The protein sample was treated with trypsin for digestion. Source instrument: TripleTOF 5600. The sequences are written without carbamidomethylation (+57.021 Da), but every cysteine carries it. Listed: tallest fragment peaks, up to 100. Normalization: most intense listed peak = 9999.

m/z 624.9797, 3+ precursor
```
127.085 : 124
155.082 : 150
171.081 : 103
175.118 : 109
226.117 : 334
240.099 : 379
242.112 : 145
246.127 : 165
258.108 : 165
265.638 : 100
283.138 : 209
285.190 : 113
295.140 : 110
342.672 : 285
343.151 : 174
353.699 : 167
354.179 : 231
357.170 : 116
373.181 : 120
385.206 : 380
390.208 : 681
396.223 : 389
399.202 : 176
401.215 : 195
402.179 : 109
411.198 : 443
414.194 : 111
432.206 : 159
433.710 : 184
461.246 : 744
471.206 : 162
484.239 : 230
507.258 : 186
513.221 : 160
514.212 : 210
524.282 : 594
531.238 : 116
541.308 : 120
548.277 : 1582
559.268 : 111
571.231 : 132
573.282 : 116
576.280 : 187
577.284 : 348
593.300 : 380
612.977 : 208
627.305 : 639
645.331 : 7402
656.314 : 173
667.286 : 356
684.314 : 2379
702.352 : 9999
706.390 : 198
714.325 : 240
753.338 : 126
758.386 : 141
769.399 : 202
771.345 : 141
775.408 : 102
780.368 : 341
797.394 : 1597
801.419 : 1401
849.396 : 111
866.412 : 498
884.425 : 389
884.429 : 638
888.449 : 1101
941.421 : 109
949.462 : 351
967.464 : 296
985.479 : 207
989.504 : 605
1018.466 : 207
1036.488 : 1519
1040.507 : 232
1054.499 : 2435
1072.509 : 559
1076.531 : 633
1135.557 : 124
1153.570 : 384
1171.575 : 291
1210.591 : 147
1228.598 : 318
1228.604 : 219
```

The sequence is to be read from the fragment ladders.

From precursor m/z 624.9797 and charge 3+, the neutral mass comes to 1871.917 Da.

y ions read from the C-terminal end; the starting point is water plus a proton (19.018):
y1 175.118: +156.100 = R
y3 390.208: +215.090 = a gap (could be N + T, or Q + S, in either order)
y4 461.246: +71.038 = A
y5 548.277: +87.031 = S
y6 645.331: +97.054 = P
y7 702.352: +57.021 = G
y8 801.419: +99.067 = V
y9 888.449: +87.030 = S
y10 989.504: +101.055 = T
y11 1076.531: +87.027 = S
From the last y ion up to MH+: 796.39 = residues left unassigned

Stepping through the b ions from the N-terminus, beginning from a proton (1.007):
b? 396.223: +395.216 = residues left unassigned
b? 524.282: +128.059 = Q
b? 684.314: +160.032 = C(+57.02)
b? 797.394: +113.080 = L/I
b? 884.429: +87.035 = S
b? 985.479: +101.050 = T
b? 1072.509: +87.030 = S
b? 1171.575: +99.066 = V
b? 1228.598: +57.023 = G

These singly charged ions give only part of the sequence: [395.216 Da]QCLSTSVGPSA[215.090 Da]R. Any L could be I.

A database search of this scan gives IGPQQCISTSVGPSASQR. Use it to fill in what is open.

The gap of 395.216 is IGPQ, calculated 395.217.
The gap of 215.090 is SQ, calculated 215.091.
Total: 1871.916 Da calculated, 1871.917 Da from the precursor.

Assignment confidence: confident, 99%
Peaks accounted for:
127.085  internal-GP-28
155.082  internal-GP
175.118  y1
226.117  internal-PQ
242.112  internal-GPS
265.638  y5-18^2+
283.138  internal-GPQ
342.672  y7-18^2+
354.179  internal-PQQ
373.181  y3-17
390.208  y3
396.223  b4
401.215  y8^2+
402.179  internal-QCI
411.198  internal-GPQQ
461.246  y4
507.258  b5-17
524.282  b5
548.277  y5
645.331  y6
656.314  a6
667.286  b6-17
684.314  b6
702.352  y7
714.325  internal-PQQCIS
769.399  a7
780.368  b7-17
797.394  b7
801.419  y8
866.412  b8-18
884.429  b8
888.449  y9
967.464  b9-18
985.479  b9
989.504  y10
1054.499  b10-18
1072.509  b10
1076.531  y11
1153.570  b11-18
1171.575  b11
1210.591  b12-18
1228.598  b12